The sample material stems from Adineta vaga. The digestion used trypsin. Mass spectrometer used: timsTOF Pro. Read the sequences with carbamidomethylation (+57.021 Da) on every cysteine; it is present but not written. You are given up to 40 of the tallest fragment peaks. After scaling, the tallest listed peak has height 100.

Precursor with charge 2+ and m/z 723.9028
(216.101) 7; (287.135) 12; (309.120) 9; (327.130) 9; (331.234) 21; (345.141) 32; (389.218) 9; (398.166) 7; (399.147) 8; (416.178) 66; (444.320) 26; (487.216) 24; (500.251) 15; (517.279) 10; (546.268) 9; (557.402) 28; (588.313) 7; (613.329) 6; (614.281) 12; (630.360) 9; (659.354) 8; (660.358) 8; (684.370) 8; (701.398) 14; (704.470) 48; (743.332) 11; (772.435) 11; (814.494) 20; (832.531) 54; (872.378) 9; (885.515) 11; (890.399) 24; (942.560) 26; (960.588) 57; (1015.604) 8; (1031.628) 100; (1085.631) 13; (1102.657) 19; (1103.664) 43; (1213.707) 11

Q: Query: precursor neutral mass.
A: Mass (neutral) 1445.791 Da, computed as (m/z − 1.00728) × 2.

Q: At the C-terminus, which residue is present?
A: K (lysine).

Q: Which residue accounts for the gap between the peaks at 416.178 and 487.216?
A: The spacing of 71.038 matches alanine (A), whose residue mass is 71.037.

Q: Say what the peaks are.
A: 287.135 is internal SQA, 327.130 is b_3-H2O, 331.234 is y_3, 345.141 is b_3, 389.218 is internal QFL, 398.166 is b_4-H2O, 399.147 is b_4-NH3, 416.178 is b_4, 444.320 is y_4, 487.216 is b_5, 517.279 is internal QQFL, 557.402 is y_5, 704.470 is y_6, 743.332 is b_7, 832.531 is y_7, 890.399 is b_8, 960.588 is y_8, 1031.628 is y_9, 1085.631 is y_10-NH3, 1102.657 is y_10

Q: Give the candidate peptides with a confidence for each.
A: [+42.0106]-SSQAAQQFLLLAK (0.99)

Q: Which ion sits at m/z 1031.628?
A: The signal at m/z 1031.628 is annotated y_9: the last 9 residues (AQQFLLLAK), charge 1+.